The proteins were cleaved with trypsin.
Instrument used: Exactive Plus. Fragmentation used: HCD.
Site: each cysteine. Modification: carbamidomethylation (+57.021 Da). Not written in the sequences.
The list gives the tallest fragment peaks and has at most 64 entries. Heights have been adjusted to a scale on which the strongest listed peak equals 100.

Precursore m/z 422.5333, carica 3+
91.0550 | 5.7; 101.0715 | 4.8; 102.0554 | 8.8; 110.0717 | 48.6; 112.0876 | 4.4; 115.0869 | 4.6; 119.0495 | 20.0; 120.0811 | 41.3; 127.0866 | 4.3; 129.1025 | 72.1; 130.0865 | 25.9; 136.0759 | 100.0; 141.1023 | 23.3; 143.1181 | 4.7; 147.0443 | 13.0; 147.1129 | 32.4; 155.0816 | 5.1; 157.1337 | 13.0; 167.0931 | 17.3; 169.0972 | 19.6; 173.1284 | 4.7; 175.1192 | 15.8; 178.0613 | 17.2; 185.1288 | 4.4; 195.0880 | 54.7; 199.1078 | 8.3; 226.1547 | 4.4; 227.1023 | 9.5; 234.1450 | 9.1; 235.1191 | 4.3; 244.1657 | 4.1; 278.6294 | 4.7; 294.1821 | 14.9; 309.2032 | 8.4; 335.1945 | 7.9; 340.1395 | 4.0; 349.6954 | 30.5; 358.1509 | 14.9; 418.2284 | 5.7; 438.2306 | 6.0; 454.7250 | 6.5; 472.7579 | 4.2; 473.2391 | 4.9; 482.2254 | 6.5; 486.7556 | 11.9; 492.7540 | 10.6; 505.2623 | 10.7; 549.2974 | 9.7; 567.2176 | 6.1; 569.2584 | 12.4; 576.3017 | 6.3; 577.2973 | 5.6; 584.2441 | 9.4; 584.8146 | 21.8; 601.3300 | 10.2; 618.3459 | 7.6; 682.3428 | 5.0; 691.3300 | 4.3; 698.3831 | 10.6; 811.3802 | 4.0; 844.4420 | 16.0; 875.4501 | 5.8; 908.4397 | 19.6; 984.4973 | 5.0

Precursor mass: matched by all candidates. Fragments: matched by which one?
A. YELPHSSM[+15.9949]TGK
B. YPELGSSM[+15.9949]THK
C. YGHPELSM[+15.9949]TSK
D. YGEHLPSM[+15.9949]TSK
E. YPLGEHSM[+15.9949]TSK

The answer is C.

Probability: 99%
Fragment annotation: imm(Y) = 136.0759, y1-H2O = 129.1025, imm(H) = 110.0717, y1 = 147.1129, y1-NH3 = 130.0865, y8 = 908.4397, y8-CH4SO = 844.4420, b3 = 358.1509, y5 = 569.2584, y5-CH4SO = 505.2623, b5 = 584.2441, y2 = 234.1450, imm(E) = 102.0554, y3 = 335.1945, y6-CH4SO = 618.3459, y8^2 = 454.7250, y4 = 482.2254, y4-CH4SO = 418.2284, y6 = 682.3428, y7 = 811.3802, b3-H2O = 340.1395